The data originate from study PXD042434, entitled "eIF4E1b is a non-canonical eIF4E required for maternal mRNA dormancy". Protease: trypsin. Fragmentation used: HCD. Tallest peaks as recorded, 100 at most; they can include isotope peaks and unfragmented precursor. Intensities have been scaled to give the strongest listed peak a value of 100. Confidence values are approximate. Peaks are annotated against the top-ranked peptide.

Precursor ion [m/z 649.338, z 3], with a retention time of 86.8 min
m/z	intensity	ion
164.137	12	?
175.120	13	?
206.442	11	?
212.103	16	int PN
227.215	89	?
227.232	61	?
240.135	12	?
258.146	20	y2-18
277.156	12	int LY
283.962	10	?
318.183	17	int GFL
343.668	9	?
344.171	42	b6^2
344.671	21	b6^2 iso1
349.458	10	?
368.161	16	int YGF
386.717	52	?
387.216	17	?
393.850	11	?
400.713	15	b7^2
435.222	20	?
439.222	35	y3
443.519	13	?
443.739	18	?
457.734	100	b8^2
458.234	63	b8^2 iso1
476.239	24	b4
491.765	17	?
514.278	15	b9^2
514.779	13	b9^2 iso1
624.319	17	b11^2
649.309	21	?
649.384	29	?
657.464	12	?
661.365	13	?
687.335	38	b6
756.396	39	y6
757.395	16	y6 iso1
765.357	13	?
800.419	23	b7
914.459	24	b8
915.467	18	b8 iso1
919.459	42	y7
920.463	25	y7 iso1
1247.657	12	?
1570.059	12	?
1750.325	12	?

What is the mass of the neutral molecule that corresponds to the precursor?
The calculation (m/z − 1.00728) × 3 returns 1944.992 Da.

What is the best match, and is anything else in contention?
(pyro)-QAHRPNINLYGFLYEK (firm)

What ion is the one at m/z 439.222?
m/z 439.222 is due to y3, that is, the last 3 residues (YEK), charge 1+.

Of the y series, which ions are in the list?
y3, y6 and y7.

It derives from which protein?
poly(ADP-ribose) glycohydrolase (parga, E7F2B6), residues 736 to 751.